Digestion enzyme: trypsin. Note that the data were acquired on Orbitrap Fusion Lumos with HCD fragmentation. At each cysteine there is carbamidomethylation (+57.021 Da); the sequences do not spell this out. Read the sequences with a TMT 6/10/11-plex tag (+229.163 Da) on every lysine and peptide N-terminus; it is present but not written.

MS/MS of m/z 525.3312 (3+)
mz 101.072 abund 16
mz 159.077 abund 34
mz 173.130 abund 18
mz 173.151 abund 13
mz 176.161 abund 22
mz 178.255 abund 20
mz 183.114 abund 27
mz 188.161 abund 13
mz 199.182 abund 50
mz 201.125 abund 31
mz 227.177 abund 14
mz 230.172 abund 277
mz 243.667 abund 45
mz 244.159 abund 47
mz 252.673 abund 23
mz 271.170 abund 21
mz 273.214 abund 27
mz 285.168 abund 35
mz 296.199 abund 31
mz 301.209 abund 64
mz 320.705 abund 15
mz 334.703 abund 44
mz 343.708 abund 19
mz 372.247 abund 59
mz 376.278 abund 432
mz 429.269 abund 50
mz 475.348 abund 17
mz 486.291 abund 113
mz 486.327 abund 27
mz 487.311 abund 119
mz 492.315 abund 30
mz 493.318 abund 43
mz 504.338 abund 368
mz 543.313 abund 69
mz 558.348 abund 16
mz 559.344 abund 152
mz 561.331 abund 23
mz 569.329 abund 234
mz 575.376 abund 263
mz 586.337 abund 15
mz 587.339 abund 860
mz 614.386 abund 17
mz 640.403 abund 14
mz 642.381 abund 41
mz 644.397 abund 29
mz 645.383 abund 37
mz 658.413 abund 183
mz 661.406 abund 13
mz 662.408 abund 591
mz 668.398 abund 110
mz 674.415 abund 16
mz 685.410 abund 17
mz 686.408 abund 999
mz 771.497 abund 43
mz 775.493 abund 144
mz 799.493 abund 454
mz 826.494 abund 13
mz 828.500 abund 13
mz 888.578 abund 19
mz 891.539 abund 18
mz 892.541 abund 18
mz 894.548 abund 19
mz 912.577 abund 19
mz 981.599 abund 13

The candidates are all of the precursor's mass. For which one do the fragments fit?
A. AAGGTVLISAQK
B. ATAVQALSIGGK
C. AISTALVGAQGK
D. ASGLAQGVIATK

Result: A, AAGGTVLISAQK. Count the b and y ions that match: 15 for A, 2 for B, 2 for C and 3 for D.

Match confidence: 99%
Fragment assignments: 101.072 = imm Q; 159.077 = int GT; 173.130 = int TV-CO; 183.114 = int TV-H2O; 199.182 = int LI-CO; 201.125 = int TV; 227.177 = int LI; 230.172 = cleaved tag; 244.159 = y2-NH3++; 252.673 = y2++; 273.214 = a1; 301.209 = b1; 372.247 = b2; 376.278 = y1; 429.269 = b3; 486.291 = b4; 486.327 = y2-H2O; 487.311 = y2-NH3; 504.338 = y2; 558.348 = y3-NH3; 559.344 = a5; 569.329 = b5-H2O; 575.376 = y3; 587.339 = b5; 644.397 = y4-H2O; 645.383 = y4-NH3; 658.413 = a6; 662.408 = y4; 668.398 = b6-H2O; 686.408 = b6; 771.497 = a7; 775.493 = y5; 799.493 = b7; 888.578 = y6; 912.577 = b8; 981.599 = b9-H2O